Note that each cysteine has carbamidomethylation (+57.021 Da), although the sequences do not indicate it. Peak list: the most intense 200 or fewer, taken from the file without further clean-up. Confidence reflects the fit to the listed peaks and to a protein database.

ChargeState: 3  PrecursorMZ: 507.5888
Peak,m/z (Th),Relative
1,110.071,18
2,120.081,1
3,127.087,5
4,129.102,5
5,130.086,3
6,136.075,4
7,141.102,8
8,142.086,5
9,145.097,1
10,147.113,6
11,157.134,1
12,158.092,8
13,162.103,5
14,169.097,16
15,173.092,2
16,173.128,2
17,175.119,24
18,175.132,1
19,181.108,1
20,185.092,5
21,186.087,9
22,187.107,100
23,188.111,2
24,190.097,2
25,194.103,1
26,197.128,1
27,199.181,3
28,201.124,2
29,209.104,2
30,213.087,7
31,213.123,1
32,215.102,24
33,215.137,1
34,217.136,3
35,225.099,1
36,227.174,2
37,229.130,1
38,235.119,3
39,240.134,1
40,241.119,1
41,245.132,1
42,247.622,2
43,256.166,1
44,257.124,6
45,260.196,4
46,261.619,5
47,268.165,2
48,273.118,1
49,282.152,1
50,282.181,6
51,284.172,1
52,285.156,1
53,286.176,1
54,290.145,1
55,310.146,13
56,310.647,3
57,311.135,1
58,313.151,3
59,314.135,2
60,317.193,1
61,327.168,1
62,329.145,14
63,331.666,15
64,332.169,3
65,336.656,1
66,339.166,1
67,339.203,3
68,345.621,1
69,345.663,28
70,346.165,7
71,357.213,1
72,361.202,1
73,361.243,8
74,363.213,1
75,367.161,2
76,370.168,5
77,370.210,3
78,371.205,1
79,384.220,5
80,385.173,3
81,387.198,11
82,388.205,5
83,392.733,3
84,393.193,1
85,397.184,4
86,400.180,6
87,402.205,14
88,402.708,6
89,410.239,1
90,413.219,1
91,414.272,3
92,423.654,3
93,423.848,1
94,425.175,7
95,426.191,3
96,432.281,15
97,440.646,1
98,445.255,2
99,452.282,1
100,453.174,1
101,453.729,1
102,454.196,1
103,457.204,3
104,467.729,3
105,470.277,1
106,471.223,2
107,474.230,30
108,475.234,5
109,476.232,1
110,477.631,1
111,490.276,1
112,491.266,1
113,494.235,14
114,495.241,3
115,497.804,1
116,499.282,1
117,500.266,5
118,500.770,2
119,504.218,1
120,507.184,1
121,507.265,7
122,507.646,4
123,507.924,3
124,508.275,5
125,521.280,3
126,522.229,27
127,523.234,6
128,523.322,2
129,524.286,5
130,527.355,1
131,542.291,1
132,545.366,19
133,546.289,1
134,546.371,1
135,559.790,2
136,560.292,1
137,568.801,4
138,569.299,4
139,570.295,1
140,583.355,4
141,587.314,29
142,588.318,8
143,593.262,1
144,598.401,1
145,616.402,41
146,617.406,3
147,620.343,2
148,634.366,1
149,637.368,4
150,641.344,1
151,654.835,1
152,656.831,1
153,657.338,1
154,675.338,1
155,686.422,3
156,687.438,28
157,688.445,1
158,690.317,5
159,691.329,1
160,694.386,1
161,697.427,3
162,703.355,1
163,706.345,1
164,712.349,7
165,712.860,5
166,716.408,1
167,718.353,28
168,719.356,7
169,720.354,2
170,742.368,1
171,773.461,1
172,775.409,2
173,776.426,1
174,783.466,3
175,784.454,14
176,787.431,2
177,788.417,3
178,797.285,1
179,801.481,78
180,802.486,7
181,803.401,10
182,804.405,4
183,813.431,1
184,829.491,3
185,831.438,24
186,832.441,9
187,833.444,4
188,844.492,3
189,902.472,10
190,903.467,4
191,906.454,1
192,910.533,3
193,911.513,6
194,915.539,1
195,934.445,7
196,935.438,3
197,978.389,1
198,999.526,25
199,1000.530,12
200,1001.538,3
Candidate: PDTAHPALMLSPDR
Confidence: 0.99
Modifications: none
Chemical formula: C65H105N19O21S
Calculated mass: 1519.7453 Da
Precursor mass error: -0.5 ppm
Intensity explained: 43%
From protein: E3 ubiquitin-protein ligase TRIM41 (TRIM41, Q8WV44)
Protein's organism: Homo sapiens
Precursor neutral mass: 1519.745 Da
Order taken from the database: none
Ion assignments:
H immonium 110.071
y1-NH3 158.092
y1 175.119
a2 185.092
y3++ 194.103
b2 213.087
b5++ 261.619
y2-NH3 273.118
int. PAL 282.181
y5-H2O++ 285.156
y2 290.145
b6++ 310.146
b6++ iso1 310.647
b3 314.135
b7-H2O++ 336.656
b7++ 345.663
b7++ iso1 346.165
b4-H2O 367.161
y3-NH3 370.168
b4 385.173
y3 387.198
y3 iso1 388.205
b8++ 402.205
b8++ iso1 402.708
int. PALM 413.219
int. DTAH 425.175
y4-NH3 457.204
b9++ 467.729
y4 474.230
y13+++ 475.234
y9-H2O++ 491.266
a5 494.235
a5 iso1 495.241
y9++ 500.266
y9++ iso1 500.770
b5-H2O 504.218
b5 522.229
b5 iso1 523.234
y10-H2O++ 559.790
y10-H2O++ iso1 560.292
y10++ 568.801
y10++ iso1 569.299
y5 587.314
y5 iso1 588.318
y12++ 654.835
b7 690.317
y13++ 712.349
y6 718.353
y6 iso1 719.356
y6 iso2 720.354
a8 775.409
b8 803.401
b8 iso1 804.405
y7-H2O 813.431
y7 831.438
y7 iso1 832.441
y7 iso2 833.444
y8 902.472
a9 906.454
b9 934.445
y9 999.526
y9 iso1 1000.530
y9 iso2 1001.538

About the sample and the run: The material is from Homo sapiens. How were the ions fragmented? By HCD.